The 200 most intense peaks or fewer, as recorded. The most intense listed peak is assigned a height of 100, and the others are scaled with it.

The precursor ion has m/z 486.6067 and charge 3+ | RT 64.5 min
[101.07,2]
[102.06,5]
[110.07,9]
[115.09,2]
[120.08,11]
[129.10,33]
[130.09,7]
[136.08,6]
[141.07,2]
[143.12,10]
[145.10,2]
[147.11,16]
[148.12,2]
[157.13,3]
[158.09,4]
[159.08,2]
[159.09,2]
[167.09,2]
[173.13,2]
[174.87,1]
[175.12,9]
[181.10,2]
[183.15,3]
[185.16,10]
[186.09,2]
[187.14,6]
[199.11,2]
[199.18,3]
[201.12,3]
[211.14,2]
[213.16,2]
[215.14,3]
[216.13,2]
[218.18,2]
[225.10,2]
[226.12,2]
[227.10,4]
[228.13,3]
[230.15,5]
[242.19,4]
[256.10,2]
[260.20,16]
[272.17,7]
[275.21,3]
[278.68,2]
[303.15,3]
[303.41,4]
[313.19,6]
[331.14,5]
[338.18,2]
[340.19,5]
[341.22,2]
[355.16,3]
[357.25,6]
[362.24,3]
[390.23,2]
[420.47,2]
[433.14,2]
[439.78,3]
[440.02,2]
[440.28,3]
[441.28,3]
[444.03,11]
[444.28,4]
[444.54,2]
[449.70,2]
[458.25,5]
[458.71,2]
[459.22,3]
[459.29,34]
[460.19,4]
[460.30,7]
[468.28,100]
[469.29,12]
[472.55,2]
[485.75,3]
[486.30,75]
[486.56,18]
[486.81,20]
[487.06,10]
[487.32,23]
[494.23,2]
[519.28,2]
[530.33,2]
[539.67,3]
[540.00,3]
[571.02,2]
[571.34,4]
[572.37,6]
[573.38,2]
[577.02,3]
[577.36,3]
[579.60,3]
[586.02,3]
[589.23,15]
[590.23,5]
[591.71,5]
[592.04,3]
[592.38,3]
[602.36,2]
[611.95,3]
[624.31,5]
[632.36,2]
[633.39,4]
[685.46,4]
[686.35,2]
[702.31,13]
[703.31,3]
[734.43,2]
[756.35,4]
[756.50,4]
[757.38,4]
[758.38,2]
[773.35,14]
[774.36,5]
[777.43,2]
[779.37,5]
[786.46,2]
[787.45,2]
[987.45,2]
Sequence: (+57.02)-VC(+71.04)EEIAIIPSKK
Posterior probability: 90%
Elemental formula: C64H112N16O20S
Calculated mass: 1456.7960 Da
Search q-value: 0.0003
Protein match: Small ribosomal subunit protein eS17 (RPS17, P08708)
Taxon: Homo sapiens
Neutral mass: 1456.798 Da
Identified fragments: 147.11 [y1], 275.21 [y2], 362.24 [y3], 459.29 [y4], 230.15 [y4++], 572.37 [y5], 685.46 [y6], 756.50 [y7], 331.14 [b2], 460.19 [b3], 589.23 [b4], 702.31 [b5], 773.35 [b6], 130.09 [y1-NH3], 441.28 [y4-H2O], 129.10 [a1], 303.15 [a2], 313.19 [int. PSK], 433.14 [int. C(+71.04)EE], 102.06 [E immonium], 148.12 [y1 iso1], 460.30 [y4 iso1], 573.38 [y5 iso1], 703.31 [b5 iso1], 774.36 [b6 iso1]

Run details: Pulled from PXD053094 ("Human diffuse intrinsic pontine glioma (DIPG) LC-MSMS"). The biological source of the sample is Homo sapiens. Digestion enzyme: trypsin. Note that the data were acquired on Q Exactive HF with HCD fragmentation.